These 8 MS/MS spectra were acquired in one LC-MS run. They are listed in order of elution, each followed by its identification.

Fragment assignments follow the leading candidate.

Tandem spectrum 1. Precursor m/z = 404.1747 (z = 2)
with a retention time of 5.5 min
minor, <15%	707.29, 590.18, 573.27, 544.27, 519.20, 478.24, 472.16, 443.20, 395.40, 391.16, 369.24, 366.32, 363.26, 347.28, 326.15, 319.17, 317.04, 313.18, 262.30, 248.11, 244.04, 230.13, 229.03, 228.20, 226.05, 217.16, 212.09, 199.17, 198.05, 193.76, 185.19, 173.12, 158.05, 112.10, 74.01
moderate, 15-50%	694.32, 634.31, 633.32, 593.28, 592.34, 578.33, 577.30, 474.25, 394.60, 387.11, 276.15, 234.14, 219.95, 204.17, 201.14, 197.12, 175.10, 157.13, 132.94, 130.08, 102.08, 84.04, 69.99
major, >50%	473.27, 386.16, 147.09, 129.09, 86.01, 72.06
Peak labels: 386.16 y_4 | 193.76 y_4++ | 473.27 y_5 | 633.32 y_6 | 519.20 b_5 | 369.24 y_4-NH3 | 147.09 a_2 | 157.13 b_2-H2O or y_1-H2O | 175.10 y_1 or b_2 | 69.99 imm. P | 387.11 y_4 isotope | 474.25 y_5 isotope | 634.31 y_6 isotope
Top candidate: SSC[Carbamidomethyl]SPGGR
Est. probability: 99%
Bond coverage: 4 of 7
Source protein: Monofunctional C1-tetrahydrofolate synthase, mitochondrial (MTHFD1L, Q6UB35)

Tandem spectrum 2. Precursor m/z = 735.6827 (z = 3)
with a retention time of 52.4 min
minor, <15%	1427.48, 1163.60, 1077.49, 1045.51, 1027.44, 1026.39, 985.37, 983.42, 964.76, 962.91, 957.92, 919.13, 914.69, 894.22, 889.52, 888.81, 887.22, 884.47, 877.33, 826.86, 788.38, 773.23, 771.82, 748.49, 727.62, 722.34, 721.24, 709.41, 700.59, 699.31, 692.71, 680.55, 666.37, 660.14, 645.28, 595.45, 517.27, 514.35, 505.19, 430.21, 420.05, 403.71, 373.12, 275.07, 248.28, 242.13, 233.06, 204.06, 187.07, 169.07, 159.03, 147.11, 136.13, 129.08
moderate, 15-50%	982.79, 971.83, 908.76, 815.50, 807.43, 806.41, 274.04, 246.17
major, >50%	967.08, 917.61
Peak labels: 147.11 y_1 | 248.28 y_2 | 709.41 y_7 | 403.71 y_8++ | 919.13 y_9 | 1077.49 y_11 | 982.79 y_19++ | 242.13 b_2 | 700.59 b_13++ | 129.08 y_1-H2O | 788.38 y_8-H2O | 806.41 y_8 or b_15++ | 136.13 imm. Y
Top candidate: IQPDSHSLSYGTLPDGSDSTK
Est. probability: 90%
Bond coverage: 7 of 20
Source protein: NIPA-like protein 2 (NIPAL2, Q9H841)

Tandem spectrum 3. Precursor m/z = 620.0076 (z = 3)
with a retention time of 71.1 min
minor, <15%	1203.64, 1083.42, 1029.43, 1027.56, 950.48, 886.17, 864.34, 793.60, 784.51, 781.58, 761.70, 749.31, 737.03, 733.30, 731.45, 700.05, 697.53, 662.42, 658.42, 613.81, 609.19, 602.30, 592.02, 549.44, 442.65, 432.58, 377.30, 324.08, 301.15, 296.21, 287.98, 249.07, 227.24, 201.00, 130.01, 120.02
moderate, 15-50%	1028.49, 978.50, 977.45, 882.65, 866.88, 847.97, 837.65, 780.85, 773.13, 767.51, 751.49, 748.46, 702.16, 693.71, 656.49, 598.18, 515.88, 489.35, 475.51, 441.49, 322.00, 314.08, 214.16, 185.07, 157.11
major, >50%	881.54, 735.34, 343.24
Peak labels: 343.24 y_3 | 656.49 y_6 | 784.51 y_7 | 881.54 y_8 | 441.49 y_8++ | 773.13 y_14++ | 837.65 y_15++ | 185.07 b_2 | 314.08 b_3 | 751.49 b_7 | 977.45 b_9 | 489.35 b_9++ | 658.42 b_12++ | 702.16 b_13++ | 157.11 a_2 | 882.65 y_8 isotope | 978.50 b_9 isotope
Top candidate: PSEPRPSPEPQISIPVK
Est. probability: 90%
Bond coverage: 9 of 16

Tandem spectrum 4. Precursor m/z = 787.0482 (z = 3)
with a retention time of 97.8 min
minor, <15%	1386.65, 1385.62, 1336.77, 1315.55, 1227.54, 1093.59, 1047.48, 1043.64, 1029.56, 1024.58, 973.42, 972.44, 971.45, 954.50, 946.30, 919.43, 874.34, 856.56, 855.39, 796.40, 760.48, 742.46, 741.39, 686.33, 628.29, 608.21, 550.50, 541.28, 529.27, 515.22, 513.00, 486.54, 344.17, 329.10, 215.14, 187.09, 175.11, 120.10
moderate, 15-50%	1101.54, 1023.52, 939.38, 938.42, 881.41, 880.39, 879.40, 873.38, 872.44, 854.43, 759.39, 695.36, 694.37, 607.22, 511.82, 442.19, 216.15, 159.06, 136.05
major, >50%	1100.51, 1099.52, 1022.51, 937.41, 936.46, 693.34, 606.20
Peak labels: 175.11 y_1 | 796.40 y_6 | 1022.51 y_8 | 511.82 y_8++ | 329.10 b_3 | 686.33 b_6 | 946.30 b_8 | 1047.48 b_9 | 1336.77 b_12 | 971.45 b_17++ | 529.27 y_4-NH3 | 1029.56 b_9-H2O | 1093.59 y_9 or y_18++ | 120.10 imm. F | 136.05 imm. Y | 1023.52 y_8 isotope
Top candidate: ATRDELPYTFAAPESYEELR via the M+1 peak
Est. probability: 90%
Bond coverage: 8 of 19

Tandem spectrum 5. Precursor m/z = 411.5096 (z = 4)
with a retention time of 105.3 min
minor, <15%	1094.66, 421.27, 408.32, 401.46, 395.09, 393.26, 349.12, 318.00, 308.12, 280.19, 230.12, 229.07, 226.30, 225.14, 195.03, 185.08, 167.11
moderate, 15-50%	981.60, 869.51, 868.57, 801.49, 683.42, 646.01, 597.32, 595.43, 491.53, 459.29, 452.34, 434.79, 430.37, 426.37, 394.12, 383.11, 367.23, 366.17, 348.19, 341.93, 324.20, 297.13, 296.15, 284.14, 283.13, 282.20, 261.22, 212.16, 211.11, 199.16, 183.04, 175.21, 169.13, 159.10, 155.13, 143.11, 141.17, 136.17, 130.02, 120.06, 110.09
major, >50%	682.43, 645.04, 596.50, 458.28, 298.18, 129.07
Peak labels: 175.21 y_1 | 401.46 y_3 | 458.28 y_4 | 595.43 y_5 | 298.18 y_5++ | 682.43 y_6 | 341.93 y_6++ | 868.57 y_7 | 434.79 y_7++ | 981.60 y_8 | 491.53 y_8++ | 1094.66 y_9 | 596.50 y_10++ | 645.04 y_11++ | 452.34 b_4 | 199.16 a_2 | 110.09 imm. H | 159.10 imm. W | 459.29 y_4 isotope | 683.42 y_6 isotope | 869.51 y_7 isotope
Top candidate: LLKPPLLWSHGLIR
Est. probability: 99%
Bond coverage: 10 of 13
Source protein: Adhesion G-protein coupled receptor F1 (ADGRF1, Q5T601)

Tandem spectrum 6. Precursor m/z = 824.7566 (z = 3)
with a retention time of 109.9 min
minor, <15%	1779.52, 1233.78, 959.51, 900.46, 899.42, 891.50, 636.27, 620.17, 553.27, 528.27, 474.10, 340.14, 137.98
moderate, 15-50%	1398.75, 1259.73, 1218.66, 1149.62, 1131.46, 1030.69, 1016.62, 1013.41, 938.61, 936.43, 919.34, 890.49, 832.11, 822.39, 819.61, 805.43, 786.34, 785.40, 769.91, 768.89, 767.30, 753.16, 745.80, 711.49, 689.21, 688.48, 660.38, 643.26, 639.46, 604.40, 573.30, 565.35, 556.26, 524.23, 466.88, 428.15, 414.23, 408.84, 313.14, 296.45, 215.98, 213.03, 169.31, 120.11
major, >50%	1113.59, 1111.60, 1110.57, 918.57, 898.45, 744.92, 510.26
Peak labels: 474.10 y_3 | 573.30 y_4 | 688.48 y_5 | 785.40 y_6 | 898.45 y_7 | 1013.41 y_8 | 1110.57 y_9 | 768.89 y_13++ | 1016.62 y_18++ | 1131.46 y_21++ | 528.27 b_7 | 936.43 b_11 | 1149.62 b_23++ | 767.30 y_6-H2O | 711.49 y_12-H2O++ | 510.26 b_7-H2O | 805.43 b_10-H2O | 918.57 b_11-H2O | 565.35 b_13-H2O++ | 556.26 y_4-NH3 or y_9++ | 786.34 y_6 isotope | 899.42 y_7 isotope | 1111.60 y_9 isotope
Top candidate: GGPGDGSPVVLPNSQPDLPDVWLR
Est. probability: 99%
Bond coverage: 12 of 23
Source protein: Protein dispatched homolog 2 (DISP2, A7MBM2)

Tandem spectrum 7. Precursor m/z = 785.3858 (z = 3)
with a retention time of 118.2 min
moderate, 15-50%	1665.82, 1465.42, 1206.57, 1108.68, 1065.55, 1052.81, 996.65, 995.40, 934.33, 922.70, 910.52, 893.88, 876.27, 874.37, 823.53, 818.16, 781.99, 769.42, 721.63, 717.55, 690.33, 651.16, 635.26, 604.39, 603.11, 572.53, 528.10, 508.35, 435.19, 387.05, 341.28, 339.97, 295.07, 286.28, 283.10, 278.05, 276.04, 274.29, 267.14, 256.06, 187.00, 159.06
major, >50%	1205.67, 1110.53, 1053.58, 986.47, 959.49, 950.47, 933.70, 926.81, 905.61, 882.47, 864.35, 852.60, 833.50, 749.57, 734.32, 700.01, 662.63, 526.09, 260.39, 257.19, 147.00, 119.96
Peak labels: 147.00 y_1 | 260.39 y_2 | 995.40 y_8 | 1108.68 y_9 | 1205.67 y_10 | 274.29 b_2 | 749.57 b_6 | 934.33 b_16++ | 159.06 imm. W | 1206.57 y_10 isotope
Top candidate: LC[Carbamidomethyl]TGWMVTSLPLYNDDDLLK
Est. probability: 90%
Bond coverage: 8 of 19
Source protein: Probable C-mannosyltransferase DPY19L4 (DPY19L4, Q7Z388)

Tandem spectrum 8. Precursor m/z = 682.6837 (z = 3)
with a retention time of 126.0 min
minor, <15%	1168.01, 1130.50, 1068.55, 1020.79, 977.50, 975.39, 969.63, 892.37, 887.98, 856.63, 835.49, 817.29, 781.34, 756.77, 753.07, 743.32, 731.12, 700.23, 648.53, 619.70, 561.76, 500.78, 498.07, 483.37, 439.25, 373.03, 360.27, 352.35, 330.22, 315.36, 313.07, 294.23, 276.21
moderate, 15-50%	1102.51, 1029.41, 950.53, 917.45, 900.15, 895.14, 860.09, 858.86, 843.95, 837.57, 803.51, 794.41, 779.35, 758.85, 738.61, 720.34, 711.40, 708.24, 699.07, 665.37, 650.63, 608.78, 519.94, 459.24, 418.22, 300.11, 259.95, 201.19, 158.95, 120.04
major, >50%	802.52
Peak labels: 650.63 y_5 | 779.35 y_6 | 892.37 y_7 | 1029.41 y_8 | 758.85 y_13++ | 802.52 y_14++ | 858.86 y_15++ | 330.22 b_3 | 699.07 b_13++
Top candidate: ETVISGMGELHLEIYAQR
Est. probability: 90%
Bond coverage: 7 of 17
Source protein: Elongation factor G, mitochondrial (GFM1, Q96RP9)

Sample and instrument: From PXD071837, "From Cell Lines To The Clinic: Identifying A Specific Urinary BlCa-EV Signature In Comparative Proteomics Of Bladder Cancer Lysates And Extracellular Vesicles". This sample is of Homo sapiens origin. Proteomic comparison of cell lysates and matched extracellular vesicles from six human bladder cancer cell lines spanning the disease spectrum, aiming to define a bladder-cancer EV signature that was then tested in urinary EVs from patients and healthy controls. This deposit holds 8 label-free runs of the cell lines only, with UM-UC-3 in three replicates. The protein sample was treated with trypsin for digestion. The spectra come from Orbitrap Eclipse, and fragmentation was by HCD. Fragments were measured at unit resolution, so match them within 0.5 m/z.